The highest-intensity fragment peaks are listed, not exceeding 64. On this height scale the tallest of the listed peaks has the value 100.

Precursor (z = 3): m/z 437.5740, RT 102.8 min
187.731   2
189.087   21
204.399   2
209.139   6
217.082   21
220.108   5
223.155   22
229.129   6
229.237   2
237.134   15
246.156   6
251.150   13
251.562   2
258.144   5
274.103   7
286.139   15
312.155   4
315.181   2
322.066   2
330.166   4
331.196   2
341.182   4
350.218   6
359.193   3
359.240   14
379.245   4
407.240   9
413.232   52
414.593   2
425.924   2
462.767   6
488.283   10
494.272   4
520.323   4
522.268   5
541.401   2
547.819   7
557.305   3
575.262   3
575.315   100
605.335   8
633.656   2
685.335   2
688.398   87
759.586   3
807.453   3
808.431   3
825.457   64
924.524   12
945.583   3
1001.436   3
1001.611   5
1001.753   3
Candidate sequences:
* TDGLVHISEIAR	confident
Monoisotopic mass: 1309.6990 Da | Mass error: +0.9 ppm | Cleavages seen: 10 of 11 | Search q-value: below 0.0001 | Protein match: Polyribonucleotide nucleotidyltransferase (pnp, Q8KBY3) | Location: 663-674 | Species: Chlorobaculum tepidum | Stretches of unproven order: A11-R12
Identified fragments: 575.315: y5 | 688.398: y6 | 825.457: y7 | 413.232: y7 2+ | 223.155: internal-HI-CO | 217.082: b2 | 189.087: a2 | 286.139: internal-DGL | 237.134: internal-VH | 359.240: y3 | 251.150: internal-HI | 924.524: y8 | 488.283: y4 | 407.240: internal-GLVH | 605.335: y11 2+ | 547.819: y10 2+ | 274.103: b3 | 246.156: y2 | 209.139: internal-VH-CO | 229.129: y2-NH3 | 462.767: y8 2+ | 350.218: internal-LVH | 330.166: internal-ISE | 312.155: internal-ISE-H2O | 557.305: y5-H2O | 808.431: y7-NH3 | 807.453: y7-H2O

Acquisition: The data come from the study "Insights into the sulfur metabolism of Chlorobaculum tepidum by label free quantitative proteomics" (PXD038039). Organism: Chlorobaculum tepidum TLS. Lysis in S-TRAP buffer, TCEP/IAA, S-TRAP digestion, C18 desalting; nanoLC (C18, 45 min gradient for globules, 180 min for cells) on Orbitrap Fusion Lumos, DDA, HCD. Sample details: material: whole cell lysate; time: 40 hours post incubation. Digestion protease: trypsin. Note that fragmentation was by HCD.